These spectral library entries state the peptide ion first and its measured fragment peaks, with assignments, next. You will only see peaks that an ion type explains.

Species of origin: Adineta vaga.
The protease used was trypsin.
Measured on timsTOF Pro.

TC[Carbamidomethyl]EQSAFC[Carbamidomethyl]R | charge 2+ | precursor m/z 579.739
234.091[3] a2 / 244.075[2] b2-H2O / 262.085[9] b2
290.082[8] int C[Carbamidomethyl]E / 335.149[7] y2 / 373.121[2] b3-H2O
391.130[8] b3 / 418.141[4] int C[Carbamidomethyl]EQ / 465.194[2] y3-NH3
482.219[21] y3 / 505.168[3] int C[Carbamidomethyl]EQS / 520.208[5] y8-H2O 2+
536.230[2] y4-NH3 / 553.256[25] y4 / 606.213[3] b5
623.261[2] y5-NH3 / 640.289[70] y5 / 750.339[3] y6-H2O
751.320[19] y6-NH3 / 768.348[65] y6 / 879.372[17] y7-H2O
897.388[100] y7 / 1040.386[2] y8-NH3 / 1057.420[24] y8
1158.474[9] precursor
Est. probability: 99%

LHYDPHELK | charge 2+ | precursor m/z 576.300
251.148[15] b2 / 389.242[6] y3 / 414.213[11] b3
509.267[6] y4-NH3 / 513.212[9] int HYDP / 526.299[9] y4
529.246[13] b4 / 567.300[7] precursor-H2O 2+ / 605.340[7] y5-H2O
623.351[76] y5 / 626.300[7] b5 / 738.382[35] y6
745.334[33] b6-H2O / 763.349[75] b6 / 892.388[28] b7
901.445[40] y7 / 1038.508[100] y8
Est. probability: 99%